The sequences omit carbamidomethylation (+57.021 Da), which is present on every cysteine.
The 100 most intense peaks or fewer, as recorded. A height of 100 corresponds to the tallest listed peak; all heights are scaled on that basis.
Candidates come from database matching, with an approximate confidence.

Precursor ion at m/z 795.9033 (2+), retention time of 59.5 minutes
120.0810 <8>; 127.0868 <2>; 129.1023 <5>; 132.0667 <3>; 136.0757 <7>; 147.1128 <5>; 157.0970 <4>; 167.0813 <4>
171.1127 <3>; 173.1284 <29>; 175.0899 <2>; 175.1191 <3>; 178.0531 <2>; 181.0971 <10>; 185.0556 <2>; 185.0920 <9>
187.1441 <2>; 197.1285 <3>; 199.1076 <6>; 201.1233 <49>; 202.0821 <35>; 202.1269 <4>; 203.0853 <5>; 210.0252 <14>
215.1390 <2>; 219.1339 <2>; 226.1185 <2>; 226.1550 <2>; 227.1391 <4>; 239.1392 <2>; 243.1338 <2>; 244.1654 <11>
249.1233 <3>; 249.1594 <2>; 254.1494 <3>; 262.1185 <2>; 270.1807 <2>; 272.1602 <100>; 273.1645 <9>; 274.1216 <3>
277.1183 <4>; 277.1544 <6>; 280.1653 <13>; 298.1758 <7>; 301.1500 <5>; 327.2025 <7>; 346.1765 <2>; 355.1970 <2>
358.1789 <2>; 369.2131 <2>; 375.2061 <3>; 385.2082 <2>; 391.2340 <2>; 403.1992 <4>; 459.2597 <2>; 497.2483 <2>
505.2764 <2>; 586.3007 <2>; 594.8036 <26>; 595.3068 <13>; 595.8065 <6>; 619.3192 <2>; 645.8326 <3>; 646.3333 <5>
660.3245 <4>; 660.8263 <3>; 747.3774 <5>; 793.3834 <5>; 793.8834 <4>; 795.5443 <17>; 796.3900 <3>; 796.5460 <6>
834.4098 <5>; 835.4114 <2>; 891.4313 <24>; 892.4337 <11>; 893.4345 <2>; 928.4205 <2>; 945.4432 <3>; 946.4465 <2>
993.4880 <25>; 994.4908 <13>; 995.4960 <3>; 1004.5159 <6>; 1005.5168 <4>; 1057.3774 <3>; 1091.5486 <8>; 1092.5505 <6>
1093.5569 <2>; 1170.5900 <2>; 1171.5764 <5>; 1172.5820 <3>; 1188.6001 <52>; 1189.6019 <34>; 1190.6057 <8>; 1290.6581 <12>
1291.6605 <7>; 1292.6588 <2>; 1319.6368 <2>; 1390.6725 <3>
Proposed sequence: SIAMPSIGSGANNFPK
Confidence: 99%
Lower-ranked matches: none
Modifications: none
Chemical formula: C69H111N19O22S
Calculated mass: 1589.7872 Da
Intensity explained: 72%
Backbone bonds with an ion: 13 of 15
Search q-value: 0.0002
Source protein: Macro domain-containing protein (PLOB_00001435, A0ABN8Q2Z4)
Location: 761-776
Measured neutral mass: 1589.792 Da
Fragment ions: 120.0810 = imm. F; 129.1023 = y1-H2O; 147.1128 = y1; 157.0970 = int. PS-CO; 167.0813 = int. PS-H2O; 171.1127 = int. IG; 173.1284 = a2; 175.0899 = int. AM-CO; 185.0920 = int. PS; 201.1233 = b2; 202.0821 = int. GSG; 202.1269 = b2 iso1; 203.0853 = int. AM; 226.1550 = y2-H2O; 227.1391 = y2-NH3; 244.1654 = y2; 254.1494 = b3-H2O; 262.1185 = int. NF; 272.1602 = b3; 273.1645 = b3 iso1; 280.1653 = int. PSI-H2O; 298.1758 = int. PSI; 355.1970 = int. PSIG; 375.2061 = a4; 391.2340 = y3; 403.1992 = b4; 505.2764 = y4; 594.8036 = y12(2+); 595.3068 = y12(2+) iso1; 595.8065 = y12(2+) iso2; 619.3192 = y5; 660.3245 = y13(2+); 660.8263 = y13(2+) iso1; 747.3774 = y7; 834.4098 = y8; 835.4114 = y8 iso1; 891.4313 = y9; 892.4337 = y9 iso1; 893.4345 = y9 iso2; 1004.5159 = y10; 1005.5168 = y10 iso1; 1091.5486 = y11; 1092.5505 = y11 iso1; 1093.5569 = y11 iso2; 1170.5900 = y12-H2O; 1171.5764 = y12-NH3; 1172.5820 = y12-NH3 iso1; 1188.6001 = y12; 1189.6019 = y12 iso1; 1190.6057 = y12 iso2; 1319.6368 = y13; 1390.6725 = y14

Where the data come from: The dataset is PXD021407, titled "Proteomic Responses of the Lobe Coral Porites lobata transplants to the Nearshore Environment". In terms of species, the sample is from Porites lobata. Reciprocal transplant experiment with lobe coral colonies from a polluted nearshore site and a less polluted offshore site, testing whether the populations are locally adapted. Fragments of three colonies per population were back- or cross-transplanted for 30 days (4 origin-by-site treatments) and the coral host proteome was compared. Experimental condition: material: coral fragment; extract: host S9 post-mitochondrial protein fraction, tryptic digest. Digestion enzyme: trypsin. Instrument used: Q Exactive. Fragmentation used: HCD.